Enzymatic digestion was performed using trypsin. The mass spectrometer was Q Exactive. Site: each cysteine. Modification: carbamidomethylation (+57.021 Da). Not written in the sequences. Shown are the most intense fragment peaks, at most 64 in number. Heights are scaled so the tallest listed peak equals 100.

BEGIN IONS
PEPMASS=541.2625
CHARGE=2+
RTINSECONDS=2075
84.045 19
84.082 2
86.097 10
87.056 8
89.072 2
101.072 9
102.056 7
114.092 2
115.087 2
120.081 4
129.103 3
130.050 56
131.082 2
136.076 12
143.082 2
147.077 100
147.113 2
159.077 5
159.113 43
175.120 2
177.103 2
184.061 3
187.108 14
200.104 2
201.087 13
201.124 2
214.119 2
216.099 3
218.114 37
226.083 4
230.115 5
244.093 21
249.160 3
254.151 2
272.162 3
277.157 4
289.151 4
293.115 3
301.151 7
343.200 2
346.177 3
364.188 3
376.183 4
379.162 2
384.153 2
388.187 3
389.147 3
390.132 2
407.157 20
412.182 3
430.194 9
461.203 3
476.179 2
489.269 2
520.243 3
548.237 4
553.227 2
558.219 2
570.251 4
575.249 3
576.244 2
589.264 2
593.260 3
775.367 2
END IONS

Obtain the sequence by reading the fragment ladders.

The neutral mass of the precursor (m/z 541.2625, 2+) is 1080.510 Da.

The y series goes from the C-terminus, and its starting value is water plus a proton (19.018):
y1 147.077: +128.059 = Q
y2 218.114: +71.037 = A
y3 289.151: +71.037 = A
y4 376.183: +87.032 = S
y5 489.269: +113.086 = L/I
Spacing between the final y ion and MH+: 592.25 = a stretch that the mass alone does not identify

Start at 1.007 (a proton) and follow the b series from the N-terminus:
b2 187.108: +186.101 = a gap (could be S + V, in either order)
b3 301.151: +114.043 = N
b4 430.194: +129.043 = E
b5 593.260: +163.066 = Y

Result: <gap 186.101>NEYLSAAQ, incomplete where a mass is shown. Mass does not tell L from I, so L stands for either.

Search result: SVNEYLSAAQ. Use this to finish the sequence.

186.101 = SV (calculated 186.100)
Peptide mass: 1080.509 Da (calculated).

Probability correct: 0.99
Peak identities:
147.08,y1
218.11,y2
289.15,y3
376.18,y4
489.27,y5
187.11,b2
301.15,b3
430.19,b4
593.26,b5
130.05,y1-NH3
200.10,y2-H2O
201.09,y2-NH3
412.18,b4-H2O
575.25,b5-H2O
775.37,b7-H2O
159.11,a2
115.09,int. AA-CO
131.08,int. SA-CO
143.08,int. AA
159.08,int. SA
201.12,int. LS
214.12,int. VN
216.10,int. NE-CO
226.08,int. NE-H2O
230.12,int. SAA
244.09,int. NE
249.16,int. YL-CO
254.15,int. LSA-H2O
272.16,int. LSA
277.16,int. YL
293.12,int. EY
343.20,int. LSAA
346.18,int. YLS-H2O
364.19,int. YLS
389.15,int. NEY-H2O
407.16,int. NEY
520.24,int. NEYL
84.05,imm. E-H2O
86.10,imm. L/I
87.06,imm. N
101.07,imm. Q
102.06,imm. E
136.08,imm. Y